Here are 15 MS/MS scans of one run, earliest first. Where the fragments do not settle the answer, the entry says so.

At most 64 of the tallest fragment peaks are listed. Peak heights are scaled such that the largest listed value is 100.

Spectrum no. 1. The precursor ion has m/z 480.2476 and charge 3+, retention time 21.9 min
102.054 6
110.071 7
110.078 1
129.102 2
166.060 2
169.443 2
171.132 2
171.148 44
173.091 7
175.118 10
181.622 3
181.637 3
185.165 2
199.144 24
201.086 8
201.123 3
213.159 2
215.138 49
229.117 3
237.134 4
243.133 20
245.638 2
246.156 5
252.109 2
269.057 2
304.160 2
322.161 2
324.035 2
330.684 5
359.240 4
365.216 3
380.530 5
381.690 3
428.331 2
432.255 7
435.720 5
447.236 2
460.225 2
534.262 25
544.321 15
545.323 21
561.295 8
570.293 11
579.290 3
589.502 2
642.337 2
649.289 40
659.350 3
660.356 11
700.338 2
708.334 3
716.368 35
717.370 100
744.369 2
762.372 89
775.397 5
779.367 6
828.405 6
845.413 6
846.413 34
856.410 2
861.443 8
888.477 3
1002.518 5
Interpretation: AEVHNLDVEKER
How sure: 90%
Other possibilities: n/a
PTMs: none
Formula: C60H99N19O22
Theoretical neutral mass: 1437.7212 Da
Intensity explained: 15%
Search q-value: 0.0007
Stretches of unproven order: A1-E2
Interpreted peaks: y1 = 175.118; y2 = 304.160; y3 = 432.255; y4 = 561.295; y5 = 660.356; y5++ = 330.684; y6 = 775.397; y7 = 888.477; y8 = 1002.518; y9++ = 570.293; y9+++ = 380.530; b2 = 201.086; b7 = 779.367; a2 = 173.091; E immonium = 102.054; H immonium = 110.071
Looks chimeric with: VVIDSNTGR (2+, m/z 480.76): b2 = 199.144; y5 = 534.262; y6 = 649.289; y7 = 762.372; y8 = 861.443

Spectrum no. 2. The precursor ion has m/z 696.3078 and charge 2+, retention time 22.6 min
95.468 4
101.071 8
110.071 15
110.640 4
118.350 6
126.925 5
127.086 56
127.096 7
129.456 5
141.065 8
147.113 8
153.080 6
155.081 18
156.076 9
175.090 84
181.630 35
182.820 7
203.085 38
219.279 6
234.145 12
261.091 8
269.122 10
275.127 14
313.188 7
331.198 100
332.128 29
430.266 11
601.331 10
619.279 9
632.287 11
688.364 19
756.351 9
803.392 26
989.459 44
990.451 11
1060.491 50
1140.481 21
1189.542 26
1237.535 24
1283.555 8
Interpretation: AMEAGEDSGNVPSK
How sure: 99%
Other possibilities: n/a
PTMs: none
Formula: C55H90N16O24S
Theoretical neutral mass: 1390.6035 Da
Intensity explained: 60%
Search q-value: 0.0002
Protein match: Ras-related protein RABA1d (RABA1D, Q9SN35)
Location: 182-195
Stretches of unproven order: A1-M2, G5-E6, G9-N10
Interpreted peaks: y1 = 147.113; y2 = 234.145; y3 = 331.198; y4 = 430.266; y6 = 601.331; y7 = 688.364; y8 = 803.392; y10 = 989.459; y11 = 1060.491; y12 = 1189.542; b2 = 203.085; b3 = 332.128; y3-H2O = 313.188; a2 = 175.090; internal ME = 261.091

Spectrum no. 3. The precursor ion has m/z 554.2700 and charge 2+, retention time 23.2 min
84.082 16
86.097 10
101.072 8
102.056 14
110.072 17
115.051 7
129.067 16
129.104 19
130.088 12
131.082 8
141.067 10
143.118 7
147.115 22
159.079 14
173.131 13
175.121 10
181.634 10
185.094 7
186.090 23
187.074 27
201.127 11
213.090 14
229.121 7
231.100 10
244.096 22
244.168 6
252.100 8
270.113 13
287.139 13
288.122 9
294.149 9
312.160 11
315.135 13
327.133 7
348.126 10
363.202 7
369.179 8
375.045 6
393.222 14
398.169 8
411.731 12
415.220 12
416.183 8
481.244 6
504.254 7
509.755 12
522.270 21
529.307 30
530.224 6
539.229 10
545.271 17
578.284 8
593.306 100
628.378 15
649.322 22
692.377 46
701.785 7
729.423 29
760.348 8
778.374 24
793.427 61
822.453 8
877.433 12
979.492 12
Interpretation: AGGETVAEM(ox)VK
How sure: 99%
Other possibilities: n/a
PTMs: oxidation on M9
Formula: C45H78N12O18S
Theoretical neutral mass: 1106.5278 Da
Intensity explained: 61%
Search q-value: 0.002
Stretches of unproven order: A1-G2, M9-V10
Interpreted peaks: y1 = 147.115; y3 = 393.222; y4 = 522.270; y5 = 593.306; y6 = 692.377; y7 = 793.427; y9 = 979.492; b2 = 129.067; b3 = 186.090; b4 = 315.135; b5 = 416.183; y1-H2O = 129.104; y1-NH3 = 130.088; y4-H2O = 504.254; y5-CH4SO = 529.307; y6-CH4SO = 628.378; y7-CH4SO = 729.423; y9-H2O++ = 481.244; y10-H2O++ = 509.755; b5-H2O = 398.169; a2 = 101.072; a4 = 287.139; precursor-H2O++ = 545.271; internal GGE = 244.096; internal GET-H2O = 270.113; internal GET = 288.122; internal AEM(ox) = 348.126; K-NH3 immonium = 84.082; E immonium = 102.056

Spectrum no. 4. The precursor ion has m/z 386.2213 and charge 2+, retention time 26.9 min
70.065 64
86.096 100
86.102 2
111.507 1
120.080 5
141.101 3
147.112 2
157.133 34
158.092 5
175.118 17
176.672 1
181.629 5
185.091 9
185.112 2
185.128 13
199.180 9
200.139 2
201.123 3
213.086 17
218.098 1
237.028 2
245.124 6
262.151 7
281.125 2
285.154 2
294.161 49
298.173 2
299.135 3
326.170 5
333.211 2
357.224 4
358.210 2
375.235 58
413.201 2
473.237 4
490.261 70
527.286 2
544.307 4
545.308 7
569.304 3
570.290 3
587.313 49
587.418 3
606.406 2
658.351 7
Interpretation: IAPDLSR
How sure: 99%
Other possibilities: n/a
PTMs: none
Formula: C33H58N10O11
Theoretical neutral mass: 770.4287 Da
Intensity explained: 90%
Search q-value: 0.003
Stretches of unproven order: none
Interpreted peaks: y1 = 175.118; y2 = 262.151; y3 = 375.235; y4 = 490.261; y5 = 587.313; y5++ = 294.161; y6 = 658.351; b2 = 185.128; y1-NH3 = 158.092; y2-NH3 = 245.124; y3-H2O = 357.224; y3-NH3 = 358.210; y4-NH3 = 473.237; y5-H2O = 569.304; y5-NH3 = 570.290; y5-H2O++ = 285.154; a2 = 157.133; internal PD-CO = 185.091; internal LS = 201.123; internal PD = 213.086; internal PDL = 326.170; internal PDLS = 413.201; P immonium = 70.065; L/I immonium = 86.096

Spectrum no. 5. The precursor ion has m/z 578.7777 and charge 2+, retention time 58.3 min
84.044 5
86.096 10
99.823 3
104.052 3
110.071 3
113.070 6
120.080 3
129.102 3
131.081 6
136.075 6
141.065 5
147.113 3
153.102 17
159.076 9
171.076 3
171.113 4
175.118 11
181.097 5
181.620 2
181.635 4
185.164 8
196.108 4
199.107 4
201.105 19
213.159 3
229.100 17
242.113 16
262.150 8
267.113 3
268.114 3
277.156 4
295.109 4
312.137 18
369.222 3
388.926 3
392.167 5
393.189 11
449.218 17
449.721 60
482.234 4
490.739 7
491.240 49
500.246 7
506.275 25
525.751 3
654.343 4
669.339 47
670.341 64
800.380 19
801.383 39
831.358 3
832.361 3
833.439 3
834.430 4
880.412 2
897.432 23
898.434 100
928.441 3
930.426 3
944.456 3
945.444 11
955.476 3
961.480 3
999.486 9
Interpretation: ASTPM(ox)FLMSR
How sure: 80%
Other possibilities: ASTPMFLM(ox)SR (15%)
Same sequence; the site is what is uncertain.
Interpreted peaks (top candidate): y1 = 175.118; y2 = 262.150; y3 = 393.189; y4 = 506.275; y6 = 800.380; y7 = 897.432; y7++ = 449.218; b2 = 159.076; y7-NH3 = 880.412; y8-H2O++ = 490.739; b2-H2O = 141.065; b3-H2O = 242.113; a2 = 131.081; L/I immonium = 86.096; M immonium = 104.052; F immonium = 120.080

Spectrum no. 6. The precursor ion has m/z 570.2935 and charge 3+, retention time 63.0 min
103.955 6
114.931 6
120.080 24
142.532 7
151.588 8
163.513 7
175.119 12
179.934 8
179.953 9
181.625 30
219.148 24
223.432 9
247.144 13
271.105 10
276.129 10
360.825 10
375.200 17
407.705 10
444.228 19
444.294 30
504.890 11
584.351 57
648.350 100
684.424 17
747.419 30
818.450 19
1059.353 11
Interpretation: FVQSVSDQAVGM(ox)GVIR
How sure: 90%
Other possibilities: n/a
PTMs: oxidation on M12
Formula: C73H121N21O24S
Theoretical neutral mass: 1707.8614 Da
Intensity explained: 67%
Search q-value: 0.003
Stretches of unproven order: F1-V2, S4-Q8, G11-M12, G13-I15
Interpreted peaks: y1 = 175.119; y4 = 444.294; y6 = 648.350; y7 = 747.419; y8 = 818.450; b2 = 247.144; b3 = 375.200; y6-CH4SO = 584.351; b4-H2O = 444.228; a2 = 219.148; F immonium = 120.080

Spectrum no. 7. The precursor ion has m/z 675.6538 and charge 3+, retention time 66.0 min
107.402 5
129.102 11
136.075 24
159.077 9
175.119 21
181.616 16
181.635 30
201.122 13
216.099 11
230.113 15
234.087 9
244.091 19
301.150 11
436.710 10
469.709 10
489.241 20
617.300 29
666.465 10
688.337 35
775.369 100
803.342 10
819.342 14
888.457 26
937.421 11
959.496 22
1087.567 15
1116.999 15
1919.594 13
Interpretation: NETEYTVTQAISAQEANR
How sure: 99%
Other possibilities: n/a
PTMs: none
Formula: C83H133N25O34
Theoretical neutral mass: 2023.9447 Da
Intensity explained: 66%
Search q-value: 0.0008
Stretches of unproven order: N1-E2, T3-Q9, E15-N17
Interpreted peaks: y1 = 175.119; y4 = 489.241; y5 = 617.300; y6 = 688.337; y7 = 775.369; y8 = 888.457; y9 = 959.496; b2 = 244.091; a2 = 216.099; internal SA = 159.077; internal TV = 201.122; internal TQ = 230.113; internal TQA = 301.150; Y immonium = 136.075

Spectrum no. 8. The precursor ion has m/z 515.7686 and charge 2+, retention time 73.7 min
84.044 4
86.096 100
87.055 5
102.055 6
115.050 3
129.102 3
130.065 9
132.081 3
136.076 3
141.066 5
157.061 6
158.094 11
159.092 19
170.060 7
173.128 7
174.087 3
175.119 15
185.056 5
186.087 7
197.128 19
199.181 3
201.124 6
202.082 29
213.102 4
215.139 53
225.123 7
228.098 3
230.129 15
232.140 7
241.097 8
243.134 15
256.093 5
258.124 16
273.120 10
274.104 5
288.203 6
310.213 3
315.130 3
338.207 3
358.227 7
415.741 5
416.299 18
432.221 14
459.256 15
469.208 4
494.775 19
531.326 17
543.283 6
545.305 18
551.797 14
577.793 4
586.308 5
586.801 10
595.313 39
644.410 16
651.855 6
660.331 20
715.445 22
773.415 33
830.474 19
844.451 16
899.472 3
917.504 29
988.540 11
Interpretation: WALDIAEGR
How sure: 99%
Other possibilities: n/a
PTMs: none
Formula: C46H71N13O14
Theoretical neutral mass: 1029.5243 Da
Intensity explained: 36%
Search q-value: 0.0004
Stretches of unproven order: A6-E7
Interpreted peaks: y1 = 175.119; y2 = 232.140; y4 = 432.221; y5 = 545.305; y6 = 660.331; y7 = 773.415; y8 = 844.451; b2 = 258.124; y1-NH3 = 158.094; a2 = 230.129; E-H2O immonium = 84.044; L/I immonium = 86.096; E immonium = 102.055; W immonium = 159.092

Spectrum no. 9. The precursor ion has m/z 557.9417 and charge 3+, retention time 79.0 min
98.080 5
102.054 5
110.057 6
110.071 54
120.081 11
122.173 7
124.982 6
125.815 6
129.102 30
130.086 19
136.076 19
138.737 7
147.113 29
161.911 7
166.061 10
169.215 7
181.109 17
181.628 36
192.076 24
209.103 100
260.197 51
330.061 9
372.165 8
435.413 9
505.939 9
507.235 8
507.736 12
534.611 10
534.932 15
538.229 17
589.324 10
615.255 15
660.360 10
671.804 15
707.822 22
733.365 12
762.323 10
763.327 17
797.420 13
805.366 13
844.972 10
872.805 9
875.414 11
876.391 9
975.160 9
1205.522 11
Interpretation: AHYQDFIHAVDDLK
How sure: 99%
Other possibilities: n/a
PTMs: none
Formula: C76H110N20O23
Theoretical neutral mass: 1670.8053 Da
Intensity explained: 55%
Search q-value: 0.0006
Stretches of unproven order: A1-H2, Q4-D5, V10-D12
Interpreted peaks: y1 = 147.113; y2 = 260.197; y5 = 589.324; y6 = 660.360; y7 = 797.420; b2 = 209.103; b3 = 372.165; b5 = 615.255; b6 = 762.323; b7 = 875.414; y1-H2O = 129.102; y1-NH3 = 130.086; a2 = 181.109; H immonium = 110.071; F immonium = 120.081; Y immonium = 136.076

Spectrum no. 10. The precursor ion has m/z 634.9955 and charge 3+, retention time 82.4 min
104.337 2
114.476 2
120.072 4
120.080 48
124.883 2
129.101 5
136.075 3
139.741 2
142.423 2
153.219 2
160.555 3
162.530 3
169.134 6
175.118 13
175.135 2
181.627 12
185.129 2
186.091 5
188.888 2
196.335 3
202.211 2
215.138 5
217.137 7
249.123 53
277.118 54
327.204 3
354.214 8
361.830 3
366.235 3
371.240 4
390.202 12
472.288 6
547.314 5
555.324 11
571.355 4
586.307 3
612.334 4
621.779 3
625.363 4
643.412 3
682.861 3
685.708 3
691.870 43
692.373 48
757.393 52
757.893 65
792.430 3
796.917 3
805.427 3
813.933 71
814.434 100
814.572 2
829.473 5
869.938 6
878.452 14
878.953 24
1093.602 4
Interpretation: FELMDGTPVRGESIPVR
How sure: 99%
Other possibilities: n/a
PTMs: none
Formula: C83H135N23O26S
Theoretical neutral mass: 1901.9669 Da
Intensity explained: 83%
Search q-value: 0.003
Stretches of unproven order: D5-T7, P8-E12, S13-I14, P15-V16
Interpreted peaks: y1 = 175.118; y3 = 371.240; y5 = 571.355; y10++ = 555.324; y13++ = 691.870; y14++ = 757.393; y15++ = 813.933; y16++ = 878.452; b2 = 277.118; b3 = 390.202; y3-NH3 = 354.214; y13-H2O++ = 682.861; y15-NH3++ = 805.427; y16-NH3++ = 869.938; a2 = 249.123; F immonium = 120.080; y13++ iso1 = 692.373; y14++ iso1 = 757.893; y15++ iso1 = 814.434; y16++ iso1 = 878.953

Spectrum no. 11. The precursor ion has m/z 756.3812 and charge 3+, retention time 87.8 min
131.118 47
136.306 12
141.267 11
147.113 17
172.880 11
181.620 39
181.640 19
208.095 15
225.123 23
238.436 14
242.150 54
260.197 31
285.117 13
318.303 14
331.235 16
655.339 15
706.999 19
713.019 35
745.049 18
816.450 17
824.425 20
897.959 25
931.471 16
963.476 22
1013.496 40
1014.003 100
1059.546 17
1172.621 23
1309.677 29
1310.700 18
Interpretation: LQTMEQQVHLQDELNEALK
How sure: 99%
Other possibilities: n/a
PTMs: none
Formula: C96H159N27O34S
Theoretical neutral mass: 2266.1263 Da
Intensity explained: 42%
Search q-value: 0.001
Stretches of unproven order: L1-Q2, T3-V8, E13-E16
Interpreted peaks: y1 = 147.113; y2 = 260.197; y3 = 331.235; y7 = 816.450; y8 = 931.471; y9 = 1059.546; y10 = 1172.621; y11 = 1309.677; y11++ = 655.339; y17++ = 1013.496; b2 = 242.150; y14-NH3++ = 824.425; b2-NH3 = 225.123

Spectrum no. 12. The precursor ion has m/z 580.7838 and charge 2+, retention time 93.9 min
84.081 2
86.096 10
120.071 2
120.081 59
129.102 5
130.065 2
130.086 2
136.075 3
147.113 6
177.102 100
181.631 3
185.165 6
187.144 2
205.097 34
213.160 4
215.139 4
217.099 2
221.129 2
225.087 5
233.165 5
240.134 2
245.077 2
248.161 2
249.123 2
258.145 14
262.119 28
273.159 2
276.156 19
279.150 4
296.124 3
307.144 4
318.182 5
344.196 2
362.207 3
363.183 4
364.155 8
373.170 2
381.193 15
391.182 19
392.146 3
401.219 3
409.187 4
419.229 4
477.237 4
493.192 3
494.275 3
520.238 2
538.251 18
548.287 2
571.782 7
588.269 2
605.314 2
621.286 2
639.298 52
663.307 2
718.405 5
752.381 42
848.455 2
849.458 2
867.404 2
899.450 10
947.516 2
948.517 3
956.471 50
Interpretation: GFGFITFDEK
How sure: 99%
Other possibilities: n/a
PTMs: none
Formula: C56H77N11O16
Theoretical neutral mass: 1159.5550 Da
Intensity explained: 86%
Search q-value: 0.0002
Stretches of unproven order: G1-F2
Interpreted peaks: y1 = 147.113; y2 = 276.156; y3 = 391.182; y4 = 538.251; y5 = 639.298; y6 = 752.381; y7 = 899.450; y8 = 956.471; b2 = 205.097; b3 = 262.119; b4 = 409.187; y1-H2O = 129.102; y1-NH3 = 130.086; y2-H2O = 258.145; y3-H2O = 373.170; y4-H2O = 520.238; y5-H2O = 621.286; b6-H2O = 605.314; b8-H2O = 867.404; a2 = 177.102; a4 = 381.193; precursor-H2O++ = 571.782; internal IT-CO = 187.144; internal IT = 215.139; internal TF-CO = 221.129; internal DE = 245.077; internal TF = 249.123; internal GFI = 318.182; internal FIT-H2O = 344.196; internal FIT = 362.207; internal FDE = 392.146; internal GFIT = 419.229; internal ITFD = 477.237; internal TFDE = 493.192; K-NH3 immonium = 84.081; L/I immonium = 86.096; F immonium = 120.081

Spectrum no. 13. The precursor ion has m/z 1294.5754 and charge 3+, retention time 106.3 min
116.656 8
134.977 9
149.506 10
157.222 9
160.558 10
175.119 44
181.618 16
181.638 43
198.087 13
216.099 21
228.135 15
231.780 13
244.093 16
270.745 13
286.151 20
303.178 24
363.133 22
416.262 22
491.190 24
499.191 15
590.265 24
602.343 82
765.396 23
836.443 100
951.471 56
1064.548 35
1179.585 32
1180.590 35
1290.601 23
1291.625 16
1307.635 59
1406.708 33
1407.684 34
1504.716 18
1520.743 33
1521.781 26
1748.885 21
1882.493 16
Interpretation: TGGM(ox)QVDAGINDEDAGDANEGTNLNVQDIDAYWLQR
How sure: 90%
Other possibilities: n/a
PTMs: oxidation on M4
Formula: C160H245N47O64S
Theoretical neutral mass: 3880.7082 Da
Intensity explained: 73%
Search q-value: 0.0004
Stretches of unproven order: T1-G3, D7-L24
Interpreted peaks: y1 = 175.119; y2 = 303.178; y3 = 416.262; y4 = 602.343; y5 = 765.396; y6 = 836.443; y7 = 951.471; y8 = 1064.548; y9 = 1179.585; y10 = 1307.635; y11 = 1406.708; y12 = 1520.743; b3 = 216.099; b4 = 363.133; b5 = 491.190; b6 = 590.265; y2-NH3 = 286.151; y10-NH3 = 1290.601; b3-H2O = 198.087; internal QV = 228.135; internal NE = 244.093; y9 iso1 = 1180.590

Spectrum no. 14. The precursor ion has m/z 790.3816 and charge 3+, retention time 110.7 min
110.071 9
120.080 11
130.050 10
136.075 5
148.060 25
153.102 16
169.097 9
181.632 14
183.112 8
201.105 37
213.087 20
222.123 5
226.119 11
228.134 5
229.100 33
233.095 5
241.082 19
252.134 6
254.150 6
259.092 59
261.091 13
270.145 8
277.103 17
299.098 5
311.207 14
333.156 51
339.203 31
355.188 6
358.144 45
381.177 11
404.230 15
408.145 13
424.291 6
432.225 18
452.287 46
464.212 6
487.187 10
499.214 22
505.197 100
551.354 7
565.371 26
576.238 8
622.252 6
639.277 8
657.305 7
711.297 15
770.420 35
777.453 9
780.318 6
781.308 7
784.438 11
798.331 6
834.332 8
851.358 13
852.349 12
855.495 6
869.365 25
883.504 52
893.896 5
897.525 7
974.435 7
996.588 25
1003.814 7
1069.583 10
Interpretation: FGQVPAGLIIPDPATNDSAPMEE
How sure: 90%
Other possibilities: n/a
PTMs: none
Formula: C104H161N25O36S
Theoretical neutral mass: 2368.1257 Da
Intensity explained: 72%
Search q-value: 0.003
Stretches of unproven order: F1-Q3, P5-L8, P11-S18
Interpreted peaks: y1 = 148.060; y2 = 277.103; y3 = 408.145; y4 = 505.197; y5 = 576.238; b3 = 333.156; b4 = 432.225; b8 = 770.420; b9 = 883.504; b10 = 996.588; y1-H2O = 130.050; y2-H2O = 259.092; y4-H2O = 487.187; a4 = 404.230; internal PA = 169.097; internal PM-CO = 201.105; internal PD = 213.087; internal PAG = 226.119; internal QV = 228.134; internal PM = 229.100; internal ME-CO = 233.095; internal PAT-H2O = 252.134; internal ME = 261.091; internal PAT = 270.145; internal PAGL = 339.203; internal PME = 358.144; internal PDPA = 381.177; internal PAGLI = 452.287; internal PATND = 499.214; internal PAGLII = 565.371; F immonium = 120.080

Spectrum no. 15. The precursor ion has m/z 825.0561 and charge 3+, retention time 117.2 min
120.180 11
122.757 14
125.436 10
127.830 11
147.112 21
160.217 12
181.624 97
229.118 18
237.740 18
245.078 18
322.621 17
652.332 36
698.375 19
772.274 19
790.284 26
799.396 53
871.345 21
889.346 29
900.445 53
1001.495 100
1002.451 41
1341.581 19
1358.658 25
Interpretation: DSGDGTEQVLLDELTTFNDYIK
How sure: 90%
Other possibilities: n/a
PTMs: none
Formula: C107H165N25O42
Theoretical neutral mass: 2472.1544 Da
Intensity explained: 70%
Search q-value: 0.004
Stretches of unproven order: D1-Q8, D12-L14, N18-I21
Interpreted peaks: y1 = 147.112; y5 = 652.332; y6 = 799.396; y7 = 900.445; y8 = 1001.495; y11 = 1358.658; b8 = 790.284; b9 = 889.346; b10 = 1002.451; b8-H2O = 772.274; b9-H2O = 871.345; b13-H2O = 1341.581; internal LD = 229.118; internal DE = 245.078

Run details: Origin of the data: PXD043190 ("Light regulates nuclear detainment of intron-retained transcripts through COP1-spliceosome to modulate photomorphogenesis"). The origin of the sample is Arabidopsis thaliana. Experimental condition: genotype: DCS3 overexpression (HA tag); treatment: immunoprecipitation bait DCS3 (HA tag). Proteins were cut into peptides with trypsin. The instrument in this experiment was Orbitrap Fusion; ions were fragmented by HCD.